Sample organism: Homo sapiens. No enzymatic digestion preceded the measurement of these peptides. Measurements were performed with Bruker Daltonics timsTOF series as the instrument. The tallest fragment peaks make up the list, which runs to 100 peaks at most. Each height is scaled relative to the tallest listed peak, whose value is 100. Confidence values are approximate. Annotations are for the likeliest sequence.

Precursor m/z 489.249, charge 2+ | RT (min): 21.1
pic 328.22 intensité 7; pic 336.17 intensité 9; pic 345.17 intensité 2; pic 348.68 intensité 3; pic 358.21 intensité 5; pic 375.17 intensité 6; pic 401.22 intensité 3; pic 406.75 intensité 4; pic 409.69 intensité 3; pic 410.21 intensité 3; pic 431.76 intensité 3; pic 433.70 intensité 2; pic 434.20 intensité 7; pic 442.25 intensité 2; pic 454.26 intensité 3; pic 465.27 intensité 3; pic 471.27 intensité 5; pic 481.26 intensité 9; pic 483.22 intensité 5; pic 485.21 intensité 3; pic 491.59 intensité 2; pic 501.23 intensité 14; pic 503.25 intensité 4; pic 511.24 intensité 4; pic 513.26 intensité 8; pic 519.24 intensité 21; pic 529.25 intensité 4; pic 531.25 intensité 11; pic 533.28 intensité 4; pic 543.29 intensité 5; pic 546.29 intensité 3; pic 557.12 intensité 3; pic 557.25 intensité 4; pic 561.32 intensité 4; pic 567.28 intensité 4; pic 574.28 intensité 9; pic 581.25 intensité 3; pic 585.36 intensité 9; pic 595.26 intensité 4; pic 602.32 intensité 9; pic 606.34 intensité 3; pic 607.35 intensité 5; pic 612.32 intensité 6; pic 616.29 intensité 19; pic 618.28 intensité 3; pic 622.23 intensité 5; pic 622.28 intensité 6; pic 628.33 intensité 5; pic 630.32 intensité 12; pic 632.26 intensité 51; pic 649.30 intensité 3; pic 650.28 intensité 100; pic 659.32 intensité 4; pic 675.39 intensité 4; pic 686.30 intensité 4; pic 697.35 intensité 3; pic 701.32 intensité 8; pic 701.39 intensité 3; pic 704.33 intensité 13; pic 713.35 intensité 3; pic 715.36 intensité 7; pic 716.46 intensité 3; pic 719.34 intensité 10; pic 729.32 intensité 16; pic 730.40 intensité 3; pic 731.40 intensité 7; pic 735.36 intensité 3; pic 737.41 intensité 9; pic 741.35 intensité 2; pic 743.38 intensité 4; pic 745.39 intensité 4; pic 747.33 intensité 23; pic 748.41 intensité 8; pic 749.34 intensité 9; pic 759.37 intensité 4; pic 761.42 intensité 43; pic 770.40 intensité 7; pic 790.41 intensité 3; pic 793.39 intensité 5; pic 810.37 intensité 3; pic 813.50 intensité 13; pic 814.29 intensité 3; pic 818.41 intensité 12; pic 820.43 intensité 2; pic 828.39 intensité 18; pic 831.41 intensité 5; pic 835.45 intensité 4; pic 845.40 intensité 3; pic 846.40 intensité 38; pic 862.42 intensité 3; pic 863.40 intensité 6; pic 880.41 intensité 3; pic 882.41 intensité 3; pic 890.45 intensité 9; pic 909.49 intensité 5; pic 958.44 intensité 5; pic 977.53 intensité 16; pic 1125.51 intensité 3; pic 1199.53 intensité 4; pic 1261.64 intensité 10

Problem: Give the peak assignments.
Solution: 328.22 -> y3 +PVL, 546.29 -> y5 +SM, 761.42 -> y7 +SK, 519.24 -> b5, 650.28 -> b6 +M, 747.33 -> b7 +P, 846.40 -> b8 +V, 501.23 -> b5-H2O, 632.26 -> b6-H2O, 729.32 -> b7-H2O, 828.39 -> b8-H2O, 622.28 -> a6, 719.34 -> a7, 818.41 -> a8, 345.17 -> int. ESK, 434.20 -> int. SKSM

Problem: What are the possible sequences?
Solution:
1. SESKSMPVL	99%